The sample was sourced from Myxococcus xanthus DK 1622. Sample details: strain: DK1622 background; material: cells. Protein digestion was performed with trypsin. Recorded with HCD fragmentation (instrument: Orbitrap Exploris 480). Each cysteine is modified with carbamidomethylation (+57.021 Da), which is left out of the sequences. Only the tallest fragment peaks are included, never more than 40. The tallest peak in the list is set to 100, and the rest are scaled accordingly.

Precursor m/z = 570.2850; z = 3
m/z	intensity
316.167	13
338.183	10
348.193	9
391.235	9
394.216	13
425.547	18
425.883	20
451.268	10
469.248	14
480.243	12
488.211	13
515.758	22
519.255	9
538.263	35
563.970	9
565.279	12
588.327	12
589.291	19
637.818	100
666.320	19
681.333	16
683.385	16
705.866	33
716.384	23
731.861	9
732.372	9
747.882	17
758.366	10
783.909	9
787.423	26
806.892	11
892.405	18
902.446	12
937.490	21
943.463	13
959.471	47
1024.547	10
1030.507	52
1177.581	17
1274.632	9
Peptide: FVTSPFAGDAGAHLYR
Assignment confidence: 99%
Competing matches: n/a
PTMs: none; Precursor error: -2.2 ppm; Explained intensity: 60%; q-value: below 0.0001; Source protein: Non-ribosomal peptide synthase MxaA (MXAN_4525, Q1D3T0); Measured neutral mass: 1707.833 Da
Assigned peaks: [(338.183, "y2"), (451.268, "y3"), (588.327, "y4"), (716.384, "y6"), (787.423, "y7"), (394.216, "y7^2+"), (902.446, "y8"), (959.471, "y9"), (480.243, "y9^2+"), (1030.507, "y10"), (515.758, "y10^2+"), (1177.581, "y11"), (589.291, "y11^2+"), (1274.632, "y12"), (637.818, "y12^2+"), (681.333, "y13^2+"), (731.861, "y14^2+"), (348.193, "b3"), (732.372, "b7-H2O"), (316.167, "internal PFA"), (488.211, "internal PFAGD")]